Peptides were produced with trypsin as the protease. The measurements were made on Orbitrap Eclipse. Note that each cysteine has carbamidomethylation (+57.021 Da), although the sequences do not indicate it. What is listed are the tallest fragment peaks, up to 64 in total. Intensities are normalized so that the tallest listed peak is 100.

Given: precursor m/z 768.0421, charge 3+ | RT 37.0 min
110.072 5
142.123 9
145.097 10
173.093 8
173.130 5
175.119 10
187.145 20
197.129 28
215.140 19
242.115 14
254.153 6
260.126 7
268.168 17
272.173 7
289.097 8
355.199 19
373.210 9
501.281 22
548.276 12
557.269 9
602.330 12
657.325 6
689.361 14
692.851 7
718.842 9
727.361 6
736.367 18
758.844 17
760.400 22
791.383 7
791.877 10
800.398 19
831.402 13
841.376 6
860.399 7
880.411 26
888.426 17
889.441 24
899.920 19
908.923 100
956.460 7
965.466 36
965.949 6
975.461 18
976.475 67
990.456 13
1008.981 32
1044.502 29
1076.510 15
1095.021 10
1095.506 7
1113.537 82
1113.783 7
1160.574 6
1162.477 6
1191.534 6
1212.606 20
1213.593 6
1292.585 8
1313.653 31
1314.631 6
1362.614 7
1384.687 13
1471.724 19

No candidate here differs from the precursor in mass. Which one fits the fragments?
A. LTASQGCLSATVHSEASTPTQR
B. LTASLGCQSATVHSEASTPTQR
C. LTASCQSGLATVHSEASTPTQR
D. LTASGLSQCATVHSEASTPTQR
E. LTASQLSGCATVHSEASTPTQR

Choice B (LTASLGCQSATVHSEASTPTQR). Tally of matched b and y ions: 23 for A, 26 for B, 20 for C, 21 for D and 20 for E.

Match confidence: firm, 99%
Ion assignments: 175.12 y1; 501.28 y4; 602.33 y5; 689.36 y6; 760.40 y7; 889.44 y8; 976.48 y9; 1113.54 y10; 557.27 y10^2; 1212.61 y11; 1313.65 y12; 657.33 y12^2; 1384.69 y13; 692.85 y13^2; 1471.72 y14; 736.37 y14^2; 800.40 y15^2; 880.41 y16^2; 908.92 y17^2; 965.47 y18^2; 1008.98 y19^2; 1044.50 y20^2; 1095.02 y21^2; 215.14 b2; 373.21 b4; 831.40 b8; 727.36 y14-H2O^2; 791.38 y15-H2O^2; 791.88 y15-NH3^2; 899.92 y17-H2O^2; 956.46 y18-H2O^2; 197.13 b2-H2O; 268.17 b3-H2O; 355.20 b4-H2O; 187.15 a2; 145.10 TA-CO internal; 173.09 TA internal; 242.12 TAS-H2O internal; 260.13 TAS internal; 289.10 CQ internal; 110.07 imm. H